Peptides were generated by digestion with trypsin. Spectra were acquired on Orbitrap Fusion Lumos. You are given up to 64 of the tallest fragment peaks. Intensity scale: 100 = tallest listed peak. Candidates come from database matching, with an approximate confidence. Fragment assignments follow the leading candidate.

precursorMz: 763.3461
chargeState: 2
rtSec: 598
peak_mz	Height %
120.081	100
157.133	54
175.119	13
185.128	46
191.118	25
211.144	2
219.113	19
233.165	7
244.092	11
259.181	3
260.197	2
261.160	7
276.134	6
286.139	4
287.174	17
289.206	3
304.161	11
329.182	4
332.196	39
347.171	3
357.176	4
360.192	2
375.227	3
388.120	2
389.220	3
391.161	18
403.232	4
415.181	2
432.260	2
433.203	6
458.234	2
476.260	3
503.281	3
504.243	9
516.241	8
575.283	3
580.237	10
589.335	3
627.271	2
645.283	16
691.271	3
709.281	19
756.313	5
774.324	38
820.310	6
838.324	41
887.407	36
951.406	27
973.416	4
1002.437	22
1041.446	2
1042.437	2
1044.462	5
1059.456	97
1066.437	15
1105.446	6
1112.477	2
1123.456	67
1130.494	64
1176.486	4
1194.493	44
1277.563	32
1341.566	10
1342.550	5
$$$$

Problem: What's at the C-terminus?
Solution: R (arginine).

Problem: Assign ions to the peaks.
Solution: {"imm(F)": 120.08, "a2+": 157.13, "y1+": 175.12, "b2+": 185.13, "FA-CO internal": 191.12, "FA internal": 219.11, "LF-CO internal": 233.17, "AGD internal": 244.09, "LF internal": 261.16, "FAG internal": 276.13, "GDI internal": 286.14, "y2+": 304.16, "b3+": 332.20, "AGDI internal": 357.18, "LFAG internal": 389.22, "FAGD internal": 391.16, "b4+": 403.23, "GDIE internal": 415.18, "y3+": 433.20, "y4-CH4SO+": 516.24, "b6+": 575.28, "y4+": 580.24, "y5-CH4SO+": 645.28, "y5-H2O+": 691.27, "y5+": 709.28, "y6-CH4SO+": 774.32, "y6-H2O+": 820.31, "y6+": 838.32, "y7-CH4SO+": 887.41, "y7+": 951.41, "y8-CH4SO+": 1002.44, "y9-CH4SO+": 1059.46, "y8+": 1066.44, "y9-H2O+": 1105.45, "y9+": 1123.46, "y10-CH4SO+": 1130.49, "y10-H2O+": 1176.49, "y10+": 1194.49, "y11-CH4SO+": 1277.56, "y11+": 1341.57}

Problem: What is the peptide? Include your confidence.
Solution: ALFAGDIEEM[+15.9949]EER (prob. 99%)

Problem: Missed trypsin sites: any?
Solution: The peptide contains none.

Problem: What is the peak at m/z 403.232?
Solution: It is b4+ at m/z 403.232: the first 4 residues (ALFA), charge 1+.

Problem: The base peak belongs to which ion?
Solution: m/z 120.081 is assigned as imm(F), that is, the immonium ion of phenylalanine.

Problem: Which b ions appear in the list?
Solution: b2, b3, b4 and b6.